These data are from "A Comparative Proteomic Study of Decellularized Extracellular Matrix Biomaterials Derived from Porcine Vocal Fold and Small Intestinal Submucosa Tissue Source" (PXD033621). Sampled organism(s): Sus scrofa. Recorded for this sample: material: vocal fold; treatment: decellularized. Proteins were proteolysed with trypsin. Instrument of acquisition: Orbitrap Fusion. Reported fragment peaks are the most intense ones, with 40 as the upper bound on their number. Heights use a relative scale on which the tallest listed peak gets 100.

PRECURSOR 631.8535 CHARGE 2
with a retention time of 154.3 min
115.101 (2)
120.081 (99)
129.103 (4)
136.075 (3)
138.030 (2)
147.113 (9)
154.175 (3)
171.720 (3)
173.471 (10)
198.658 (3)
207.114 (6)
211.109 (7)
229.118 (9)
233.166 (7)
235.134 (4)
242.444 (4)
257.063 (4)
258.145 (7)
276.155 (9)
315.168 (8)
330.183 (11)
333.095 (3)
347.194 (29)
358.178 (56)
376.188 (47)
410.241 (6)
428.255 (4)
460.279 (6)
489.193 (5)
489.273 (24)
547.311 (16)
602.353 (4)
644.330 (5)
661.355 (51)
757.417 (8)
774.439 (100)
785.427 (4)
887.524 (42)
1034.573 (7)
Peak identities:
- y1 +K, 147.113
- y2 +E, 276.155
- y3 +A, 347.194
- y4 +I, 460.279
- y5 +S, 547.311
- y6 +N, 661.355
- y7 +L, 774.439
- y8 +L, 887.524
- b2 +[+27.9949]-LS, 229.118
- b3 +F, 376.188
- b4 +L, 489.273
- b5 +L, 602.353
- y1-H2O, 129.103
- y2-H2O, 258.145
- y6-NH3, 644.330
- y7-NH3, 757.417
- b2-H2O, 211.109
- b3-H2O, 358.178
- b7-H2O, 785.427
- internal LNS, 315.168
- internal LLNS, 428.255
- imm(F), 120.081
Sequence: [+27.9949]-LSFLLNSIAEK
ID confidence: 90%
Modified residues: formylation on the N-terminus; Elemental formula: C58H95N13O18; Mass error: +0.5 ppm; Matched intensity: 87%; Cleavages seen: 9 of 10; Species: Sus scrofa; Order not shown by the fragments: L1-S2